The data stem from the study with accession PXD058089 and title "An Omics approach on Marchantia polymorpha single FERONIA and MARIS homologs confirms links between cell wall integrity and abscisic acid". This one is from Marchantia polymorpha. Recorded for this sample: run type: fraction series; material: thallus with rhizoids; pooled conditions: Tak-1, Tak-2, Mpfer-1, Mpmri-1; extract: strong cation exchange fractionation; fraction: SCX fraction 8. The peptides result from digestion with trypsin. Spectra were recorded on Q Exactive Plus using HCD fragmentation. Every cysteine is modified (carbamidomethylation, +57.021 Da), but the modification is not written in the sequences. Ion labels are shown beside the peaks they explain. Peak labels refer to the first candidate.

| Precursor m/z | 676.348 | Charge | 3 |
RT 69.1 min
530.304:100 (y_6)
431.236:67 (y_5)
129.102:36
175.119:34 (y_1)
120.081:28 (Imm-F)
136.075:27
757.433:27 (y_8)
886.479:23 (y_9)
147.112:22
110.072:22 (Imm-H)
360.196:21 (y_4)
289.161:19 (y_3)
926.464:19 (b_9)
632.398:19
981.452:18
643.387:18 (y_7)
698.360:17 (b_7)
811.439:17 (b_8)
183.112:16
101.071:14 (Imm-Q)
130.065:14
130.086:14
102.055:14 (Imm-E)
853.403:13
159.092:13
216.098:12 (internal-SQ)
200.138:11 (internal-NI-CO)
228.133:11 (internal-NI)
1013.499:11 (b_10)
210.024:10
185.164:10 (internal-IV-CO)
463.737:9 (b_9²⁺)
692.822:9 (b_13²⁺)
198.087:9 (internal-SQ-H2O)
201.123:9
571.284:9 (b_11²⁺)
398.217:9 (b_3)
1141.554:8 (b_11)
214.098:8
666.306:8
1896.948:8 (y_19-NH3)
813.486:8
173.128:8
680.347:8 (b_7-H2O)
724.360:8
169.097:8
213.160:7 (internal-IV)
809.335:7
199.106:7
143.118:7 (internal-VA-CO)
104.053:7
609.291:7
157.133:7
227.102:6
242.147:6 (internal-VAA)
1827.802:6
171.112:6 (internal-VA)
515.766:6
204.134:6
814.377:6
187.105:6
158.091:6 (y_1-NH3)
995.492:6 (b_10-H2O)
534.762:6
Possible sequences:
1. LFHAGTALDSQENIVAAGGR | 99%
PTMs: none
Elemental formula: C87H139N27O29
Explained intensity: 64%
Backbone bonds with an ion: 13 of 19